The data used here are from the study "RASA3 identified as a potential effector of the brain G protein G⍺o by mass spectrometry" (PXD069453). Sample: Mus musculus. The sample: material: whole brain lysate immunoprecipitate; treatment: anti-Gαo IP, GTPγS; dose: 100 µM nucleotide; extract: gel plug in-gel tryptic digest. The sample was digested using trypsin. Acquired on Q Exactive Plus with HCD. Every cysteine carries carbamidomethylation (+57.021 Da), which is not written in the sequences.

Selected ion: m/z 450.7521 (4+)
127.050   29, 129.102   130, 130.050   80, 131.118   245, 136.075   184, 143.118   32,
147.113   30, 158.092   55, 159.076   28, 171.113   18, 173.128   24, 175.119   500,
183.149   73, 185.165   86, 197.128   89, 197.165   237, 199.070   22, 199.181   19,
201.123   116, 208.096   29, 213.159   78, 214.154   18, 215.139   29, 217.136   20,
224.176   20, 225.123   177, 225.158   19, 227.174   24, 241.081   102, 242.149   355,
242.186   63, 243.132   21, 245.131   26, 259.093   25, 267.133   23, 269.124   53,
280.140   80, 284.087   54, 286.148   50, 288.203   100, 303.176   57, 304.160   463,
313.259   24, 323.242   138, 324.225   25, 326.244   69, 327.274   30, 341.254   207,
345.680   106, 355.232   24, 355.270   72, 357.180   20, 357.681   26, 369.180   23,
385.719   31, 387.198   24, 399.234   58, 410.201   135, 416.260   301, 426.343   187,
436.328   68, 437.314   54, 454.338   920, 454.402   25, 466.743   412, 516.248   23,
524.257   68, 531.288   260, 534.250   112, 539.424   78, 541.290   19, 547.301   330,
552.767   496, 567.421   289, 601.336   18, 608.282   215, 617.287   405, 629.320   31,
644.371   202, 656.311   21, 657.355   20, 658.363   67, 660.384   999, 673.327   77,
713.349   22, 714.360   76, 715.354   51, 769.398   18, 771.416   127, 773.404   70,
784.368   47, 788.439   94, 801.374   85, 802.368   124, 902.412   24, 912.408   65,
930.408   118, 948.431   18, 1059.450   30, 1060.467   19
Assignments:
- 158.092: y1-NH3
- 175.119: y1
- 185.165: internal-LV-CO
- 199.181: internal-II-CO
- 213.159: internal-LV
- 215.139: internal-IE-CO
- 224.176: b2-H2O
- 225.123: internal-IE-H2O
- 225.158: b2-NH3
- 227.174: internal-II
- 241.081: internal-EE-H2O
- 242.186: b2
- 243.132: internal-IE
- 259.093: internal-EE
- 286.148: y2-H2O
- 304.160: y2
- 313.259: a3
- 323.242: b3-H2O
- 324.225: b3-NH3
- 326.244: internal-LVI
- 341.254: b3
- 345.680: y5²⁺
- 387.198: internal-ERT
- 399.234: internal-LER
- 410.201: y6²⁺
- 426.343: a4
- 436.328: b4-H2O
- 437.314: b4-NH3
- 454.338: b4
- 466.743: y7²⁺
- 524.257: y8²⁺
- 534.250: y4
- 539.424: a5
- 552.767: y9²⁺
- 567.421: b5
- 608.282: y10-H2O²⁺
- 617.287: y10²⁺
- 673.327: y5-NH3
- 802.368: y6-NH3
Plausible peptides:
1. KLVIIEGDLERTEER	99%
PTMs: none; Monoisotopic mass: 1798.9789 Da; Precursor mass error: +0.2 ppm; Explained intensity: 52%; Bond coverage: 12 of 14; Precursor neutral mass: 1798.979 Da; Order not fixed by the main ion series: K1-L2, T12-E13